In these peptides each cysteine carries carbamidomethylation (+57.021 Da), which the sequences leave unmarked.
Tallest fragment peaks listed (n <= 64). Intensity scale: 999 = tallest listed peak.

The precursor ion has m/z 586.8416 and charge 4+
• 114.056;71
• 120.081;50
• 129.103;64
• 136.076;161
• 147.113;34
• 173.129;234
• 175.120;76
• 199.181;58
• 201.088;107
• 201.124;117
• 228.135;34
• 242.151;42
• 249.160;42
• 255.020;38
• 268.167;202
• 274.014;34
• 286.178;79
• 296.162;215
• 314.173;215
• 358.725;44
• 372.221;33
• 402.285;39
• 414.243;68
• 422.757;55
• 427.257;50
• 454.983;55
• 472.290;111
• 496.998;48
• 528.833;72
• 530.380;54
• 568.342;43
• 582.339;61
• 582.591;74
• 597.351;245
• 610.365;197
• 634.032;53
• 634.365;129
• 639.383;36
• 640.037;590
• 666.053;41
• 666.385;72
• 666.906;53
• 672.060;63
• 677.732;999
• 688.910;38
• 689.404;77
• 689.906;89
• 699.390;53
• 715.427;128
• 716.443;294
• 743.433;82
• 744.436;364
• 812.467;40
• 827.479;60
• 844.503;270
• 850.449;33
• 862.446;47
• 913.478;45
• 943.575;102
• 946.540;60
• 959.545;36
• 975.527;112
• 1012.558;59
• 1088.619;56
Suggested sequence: [Acetyl]-ASLLQSDRVLYLVQGEKKVR 0.99
Modified residues: acetylation on the N-terminus; Error: +4.2 ppm; Organism: Homo sapiens; Observed mass: 2343.337 Da; Residues the ladder does not order: D7-R8, G15-E16, K18-V19
Peak annotations: y1 at 175.120; y3 at 402.285; y4 at 530.380; y6 at 716.443; y6++ at 358.725; y7 at 844.503; y7++ at 422.757; y8 at 943.575; y8++ at 472.290; y9++ at 528.833; y10++ at 610.365; y11++ at 666.906; y14+++ at 568.342; y15+++ at 597.351; y16++ at 959.545; y16+++ at 640.037; y17+++ at 677.732; y18+++ at 715.427; y19+++ at 744.436; b1 at 114.056; b2 at 201.088; b3 at 314.173; b4 at 427.257; b8 at 913.478; y7-NH3 at 827.479; y7-NH3++ at 414.243; b3-H2O at 296.162; a3 at 286.178; precursor-H2O++++ at 582.339; precursor-NH3++++ at 582.591; internal-SL-CO at 173.129; internal-SL at 201.124; internal-VQ at 228.135; internal-LQ at 242.151; imm(Y) at 136.076

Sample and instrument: Organism: Homo sapiens. The digesting enzyme was trypsin. Fragmentation | HCD.